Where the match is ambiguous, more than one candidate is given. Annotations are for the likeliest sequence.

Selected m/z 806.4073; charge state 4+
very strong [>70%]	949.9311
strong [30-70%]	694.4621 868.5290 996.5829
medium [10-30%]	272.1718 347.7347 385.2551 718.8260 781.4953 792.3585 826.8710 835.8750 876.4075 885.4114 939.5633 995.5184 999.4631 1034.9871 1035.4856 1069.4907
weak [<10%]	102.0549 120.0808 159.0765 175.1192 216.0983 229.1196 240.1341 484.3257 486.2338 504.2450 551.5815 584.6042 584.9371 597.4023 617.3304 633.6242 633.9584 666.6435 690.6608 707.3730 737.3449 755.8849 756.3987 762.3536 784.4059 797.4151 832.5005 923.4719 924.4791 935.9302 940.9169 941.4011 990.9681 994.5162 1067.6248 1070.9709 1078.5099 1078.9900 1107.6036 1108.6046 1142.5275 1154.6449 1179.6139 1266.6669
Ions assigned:
ion	m/z
y1	175.1192
y2	272.1718
y3	385.2551
y4	484.3257
y5	597.4023
y6	694.4621
y6²⁺	347.7347
y7	781.4953
y8	868.5290
y9	939.5633
y10	996.5829
y11	1067.6248
y12	1154.6449
b12²⁺	718.8260
b13²⁺	792.3585
b14²⁺	835.8750
b15²⁺	885.4114
b16²⁺	949.9311
b16³⁺	633.6242
b17²⁺	999.4631
b17³⁺	666.6435
b18²⁺	1034.9871
b19²⁺	1078.5099
b21²⁺	1142.5275
b14-H2O²⁺	826.8710
b15-H2O²⁺	876.4075
b16-H2O²⁺	940.9169
b19-H2O²⁺	1069.4907
int(AS)	159.0765
int(SAG)	216.0983
int(ID)	229.1196
immonium E	102.0549
immonium F	120.0808
b16³⁺ isotope	633.9584
b18²⁺ isotope	1035.4856
Sequence: AIDHNLDREEQDFSVEVASAGASSPLVLPR (0.99)
PTMs: none
Elemental formula: C138H220N40O49
Calculated mass: 3221.5953 Da
Precursor mass error: +1.5 ppm
Backbone bonds with an ion: 18 of 29
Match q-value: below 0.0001
Species: Cellulophaga lytica
Neutral mass: 3221.600 Da

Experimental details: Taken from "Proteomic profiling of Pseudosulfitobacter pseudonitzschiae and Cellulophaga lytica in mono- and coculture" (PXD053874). The study's record names Cellulophaga lytica and Pseudosulfitobacter pseudonitzschiae. Experimental condition: material: cells from agar colonies; medium: RMAR agar (1.2% agar). Protein digestion was performed with trypsin. Spectra from Orbitrap Exploris 480, fragmentation method HCD.